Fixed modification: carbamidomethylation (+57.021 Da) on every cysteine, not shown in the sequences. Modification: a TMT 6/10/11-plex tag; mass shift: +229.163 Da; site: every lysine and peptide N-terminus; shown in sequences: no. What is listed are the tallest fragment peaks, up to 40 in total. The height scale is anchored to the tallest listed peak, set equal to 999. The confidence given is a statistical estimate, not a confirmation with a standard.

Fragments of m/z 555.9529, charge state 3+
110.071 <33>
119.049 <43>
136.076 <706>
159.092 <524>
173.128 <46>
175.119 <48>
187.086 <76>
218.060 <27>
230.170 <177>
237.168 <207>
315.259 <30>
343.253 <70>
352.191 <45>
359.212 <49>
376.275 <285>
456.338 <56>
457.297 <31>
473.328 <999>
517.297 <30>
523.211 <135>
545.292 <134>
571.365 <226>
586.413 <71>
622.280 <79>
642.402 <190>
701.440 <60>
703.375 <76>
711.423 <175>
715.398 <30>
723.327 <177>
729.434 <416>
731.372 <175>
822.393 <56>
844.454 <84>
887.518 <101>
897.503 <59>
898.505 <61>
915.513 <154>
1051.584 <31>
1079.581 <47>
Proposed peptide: EWWLVTVGCMR (high)
Modifications: only the fixed ones
Molecular formula: C73[13C]4H117N18[15N]O18S2
Calculated mass: 1664.8370 Da
Precursor mass error: -0.1 ppm
Intensity explained: 29%
Backbone bonds with an ion: 8 of 10
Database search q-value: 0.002
Neutral mass: 1664.837 Da
Specificity: one end was not made by the enzyme
Fragment annotation: [(159.092, "immonium W"), (175.119, "y1"), (230.170, "whole tag"), (359.212, "b1"), (517.297, "a2"), (523.211, "y4"), (545.292, "b2"), (622.280, "y5"), (703.375, "a3"), (723.327, "y6"), (731.372, "b3"), (822.393, "y7"), (844.454, "b4")]

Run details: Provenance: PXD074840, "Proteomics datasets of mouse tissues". Sample from Mus musculus. The proteins underwent trypsin digestion. Mass spectrometer Orbitrap Exploris 240, fragmentation HCD.